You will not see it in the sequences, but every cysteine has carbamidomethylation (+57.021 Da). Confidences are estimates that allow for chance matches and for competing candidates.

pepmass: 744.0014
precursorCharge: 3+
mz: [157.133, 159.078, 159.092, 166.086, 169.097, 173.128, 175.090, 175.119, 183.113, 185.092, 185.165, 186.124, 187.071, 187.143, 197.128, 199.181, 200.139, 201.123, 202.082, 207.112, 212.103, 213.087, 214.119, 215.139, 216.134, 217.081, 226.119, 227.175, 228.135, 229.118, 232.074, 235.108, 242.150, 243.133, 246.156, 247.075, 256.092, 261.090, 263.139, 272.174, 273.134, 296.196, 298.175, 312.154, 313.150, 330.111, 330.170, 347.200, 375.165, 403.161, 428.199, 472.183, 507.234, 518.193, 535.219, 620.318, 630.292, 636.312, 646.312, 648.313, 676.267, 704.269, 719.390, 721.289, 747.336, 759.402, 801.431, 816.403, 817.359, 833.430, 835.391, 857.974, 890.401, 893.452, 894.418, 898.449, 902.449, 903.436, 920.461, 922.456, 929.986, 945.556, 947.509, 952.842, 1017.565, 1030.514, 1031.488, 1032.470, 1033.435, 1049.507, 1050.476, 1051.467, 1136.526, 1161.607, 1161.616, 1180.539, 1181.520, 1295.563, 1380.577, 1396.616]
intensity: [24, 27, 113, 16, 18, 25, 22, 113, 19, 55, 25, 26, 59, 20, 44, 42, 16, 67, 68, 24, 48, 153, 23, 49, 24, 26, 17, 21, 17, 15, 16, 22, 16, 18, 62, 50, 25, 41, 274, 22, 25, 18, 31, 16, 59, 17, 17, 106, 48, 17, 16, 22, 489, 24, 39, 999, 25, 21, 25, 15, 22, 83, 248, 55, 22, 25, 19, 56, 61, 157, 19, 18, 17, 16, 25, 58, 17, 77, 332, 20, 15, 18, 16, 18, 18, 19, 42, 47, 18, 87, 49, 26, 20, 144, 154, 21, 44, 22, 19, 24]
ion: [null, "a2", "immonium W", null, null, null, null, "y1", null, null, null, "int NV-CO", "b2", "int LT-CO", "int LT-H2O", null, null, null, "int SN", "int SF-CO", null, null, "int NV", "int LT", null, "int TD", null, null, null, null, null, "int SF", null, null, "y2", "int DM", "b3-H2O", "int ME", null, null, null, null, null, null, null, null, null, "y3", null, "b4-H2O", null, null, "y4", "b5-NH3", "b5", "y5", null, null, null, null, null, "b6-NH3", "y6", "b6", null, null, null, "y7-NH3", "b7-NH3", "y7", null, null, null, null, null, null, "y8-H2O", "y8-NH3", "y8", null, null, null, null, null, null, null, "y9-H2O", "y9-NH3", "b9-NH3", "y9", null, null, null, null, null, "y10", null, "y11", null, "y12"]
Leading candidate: ADSFNWLTDMESNVLCTAR (0.99)
PTMs: only the fixed ones
Molecular formula: C94H144N26O33S2
Theoretical neutral mass: 2228.9831 Da
Matched intensity: 64%
Neutral mass: 2228.982 Da
Cleavage: one end was not made by the enzyme

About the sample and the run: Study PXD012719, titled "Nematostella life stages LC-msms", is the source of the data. Biological source: Nematostella vectensis. Proteins were digested with trypsin. Acquired on Q Exactive. The peak lists were processed by MaxQuant, which moves fragments of known charge to their 1+ m/z.